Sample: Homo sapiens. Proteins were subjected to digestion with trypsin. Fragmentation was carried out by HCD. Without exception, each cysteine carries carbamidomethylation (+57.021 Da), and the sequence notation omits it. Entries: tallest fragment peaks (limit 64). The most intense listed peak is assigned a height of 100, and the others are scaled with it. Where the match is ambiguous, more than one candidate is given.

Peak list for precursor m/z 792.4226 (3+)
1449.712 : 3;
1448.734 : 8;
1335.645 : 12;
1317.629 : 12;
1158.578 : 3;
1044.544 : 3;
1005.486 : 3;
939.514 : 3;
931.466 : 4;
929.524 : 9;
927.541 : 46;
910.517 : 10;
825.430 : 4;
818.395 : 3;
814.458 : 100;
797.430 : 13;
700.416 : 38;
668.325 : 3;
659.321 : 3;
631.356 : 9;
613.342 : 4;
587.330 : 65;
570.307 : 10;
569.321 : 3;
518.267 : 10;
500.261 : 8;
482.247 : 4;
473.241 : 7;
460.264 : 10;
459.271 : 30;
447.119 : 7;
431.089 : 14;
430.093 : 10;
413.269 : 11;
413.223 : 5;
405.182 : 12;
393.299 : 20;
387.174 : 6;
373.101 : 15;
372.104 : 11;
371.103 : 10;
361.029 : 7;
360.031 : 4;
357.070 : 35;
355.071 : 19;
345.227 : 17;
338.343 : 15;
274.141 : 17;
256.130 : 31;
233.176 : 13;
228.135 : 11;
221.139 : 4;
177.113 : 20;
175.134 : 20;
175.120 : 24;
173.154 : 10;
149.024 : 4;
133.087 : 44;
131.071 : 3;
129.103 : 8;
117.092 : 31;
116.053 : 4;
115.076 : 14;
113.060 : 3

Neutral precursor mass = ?
2374.246 Da; that is (m/z − 1.00728) times 3.

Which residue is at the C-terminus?
R (arginine).

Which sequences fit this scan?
{"SSVMLLDQMKDSLINLQNGIR": "99%"}

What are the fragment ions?
  175.120 y1
  345.227 y3
  459.271 y4
  587.330 y5
  700.416 y6
  814.458 y7
  927.541 y8
  274.141 b3
  405.182 b4
  518.267 b5
  631.356 b6
  1005.486 b9
  1335.645 b12
  668.325 b12++
  1448.734 b13
  1044.544 b19++
  570.307 y5-NH3
  797.430 y7-NH3
  910.517 y8-NH3
  256.130 b3-H2O
  387.174 b4-H2O
  500.261 b5-H2O
  613.342 b6-H2O
  1317.629 b12-H2O
  659.321 b12-H2O++
  228.135 int IN

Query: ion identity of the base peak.
The peak at m/z 814.458 is assigned to y7, which represents the last 7 residues (NLQNGIR), charge 1+.